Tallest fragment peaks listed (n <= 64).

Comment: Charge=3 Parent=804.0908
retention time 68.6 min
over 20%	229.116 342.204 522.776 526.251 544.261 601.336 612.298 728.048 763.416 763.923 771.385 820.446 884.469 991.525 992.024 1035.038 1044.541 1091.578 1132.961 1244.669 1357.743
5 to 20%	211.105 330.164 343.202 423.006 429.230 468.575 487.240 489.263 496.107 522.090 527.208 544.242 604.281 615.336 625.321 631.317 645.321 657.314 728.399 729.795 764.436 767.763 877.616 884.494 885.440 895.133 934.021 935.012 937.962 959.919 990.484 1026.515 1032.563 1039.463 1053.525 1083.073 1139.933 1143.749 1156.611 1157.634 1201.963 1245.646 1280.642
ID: VELSDVQNPAISITENVLH[+57.0215]FK - 70%
Neutral mass: 2409.251 Da
Fragment assignments:
- b2-H2O+, 211.105
- b2+, 229.116
- int. ELS, 330.164
- b3+, 342.204
- b4+, 429.230
- y8++, 522.776
- b5-H2O+, 526.251
- b5+, 544.261
- y4+, 601.336
- b6-H2O+, 625.321
- y13++, 763.416
- y13++ iso1, 763.923
- b7+, 771.385
- y14++, 820.446
- y15++, 884.469
- b8+, 885.440
- y16++, 934.021
- y17++, 991.525
- y17++ iso1, 992.024
- y18-NH3++, 1026.515
- y18++, 1035.038
- y8+, 1044.541
- b10+, 1053.525
- y19-NH3++, 1083.073
- y19++, 1091.578
- y9+, 1157.634
- y10+, 1244.669
- y11+, 1357.743

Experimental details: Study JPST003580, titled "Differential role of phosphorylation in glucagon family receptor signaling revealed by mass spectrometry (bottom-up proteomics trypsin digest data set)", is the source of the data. Source species: Homo sapiens. Proteolysis was carried out with trypsin.